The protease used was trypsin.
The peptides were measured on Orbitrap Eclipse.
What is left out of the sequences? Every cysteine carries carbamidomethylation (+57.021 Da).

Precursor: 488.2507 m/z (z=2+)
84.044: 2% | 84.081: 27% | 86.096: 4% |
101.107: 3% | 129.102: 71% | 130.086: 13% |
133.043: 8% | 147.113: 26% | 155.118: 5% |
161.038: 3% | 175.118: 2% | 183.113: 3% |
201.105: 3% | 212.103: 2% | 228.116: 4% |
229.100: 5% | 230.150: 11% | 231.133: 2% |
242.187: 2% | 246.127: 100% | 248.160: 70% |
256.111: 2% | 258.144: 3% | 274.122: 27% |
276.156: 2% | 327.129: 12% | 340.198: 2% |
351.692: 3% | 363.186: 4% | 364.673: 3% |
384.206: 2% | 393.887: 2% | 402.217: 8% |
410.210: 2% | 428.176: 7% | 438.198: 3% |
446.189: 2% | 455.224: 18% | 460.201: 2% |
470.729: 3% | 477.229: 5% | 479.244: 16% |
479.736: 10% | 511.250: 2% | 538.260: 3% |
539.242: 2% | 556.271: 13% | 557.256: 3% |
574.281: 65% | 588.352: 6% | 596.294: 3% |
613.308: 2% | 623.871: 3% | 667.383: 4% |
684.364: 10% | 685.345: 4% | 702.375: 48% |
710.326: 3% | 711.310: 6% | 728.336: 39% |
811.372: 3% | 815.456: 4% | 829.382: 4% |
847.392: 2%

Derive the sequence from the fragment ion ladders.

Precursor: m/z 488.2507; charge: 2+; neutral mass: 974.487 Da.

y-ion series, C-terminus onward, starting at 19.018 (water plus a proton):
y1 147.113: +128.095 = K
y2 248.160: +101.047 = T
y3 363.186: +115.026 = D
y4 477.229: +114.043 = N
y5 574.281: +97.052 = P
y6 702.375: +128.094 = K
y7 815.456: +113.081 = L/I
Gap from the last y ion to MH+: 160.04 = C(+57.02)

b series | from N-terminus | start H+ (1.007):
b2 274.122: +273.115 = a gap that could be C(+57.02) + L/I, or S + W
b3 402.217: +128.095 = K
b5 613.308: +211.091 = a gap that could be N + P
b6 728.336: +115.028 = D
b7 829.382: +101.046 = T
Last b -> MH+ - H2O (whole peptide): 128.10 = K

Result: CIKPNDTK, 974.486 Da (calculated). The steps do not tell L from I, so the letters chosen there are not shown by the ladders.

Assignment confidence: firm
Explained peaks: imm(K-NH3) (84.081); imm(L/I) (86.096); imm(K) (101.107); y1-H2O (129.102); y1-NH3 (130.086); a1 (133.043); y1 (147.113); PN internal (212.103); y2-H2O (230.150); y2-NH3 (231.133); IK internal (242.187); a2 (246.127); y2 (248.160); b2-H2O (256.111); b2 (274.122); PND internal (327.129); KPN internal (340.198); y6^2+ (351.692); y3 (363.186); b6^2+ (364.673); b3-H2O (384.206); b3 (402.217); PNDT internal (428.176); KPND internal (455.224); y4-NH3 (460.201); y4 (477.229); parent-H2O^2+ (479.244); parent-NH3^2+ (479.736); y5-H2O (556.271); y5-NH3 (557.256); y5 (574.281); b5 (613.308); y6-H2O (684.364); y6-NH3 (685.345); y6 (702.375); b6-H2O (710.326); b6-NH3 (711.310); b6 (728.336); b7-H2O (811.372); y7 (815.456); b7 (829.382)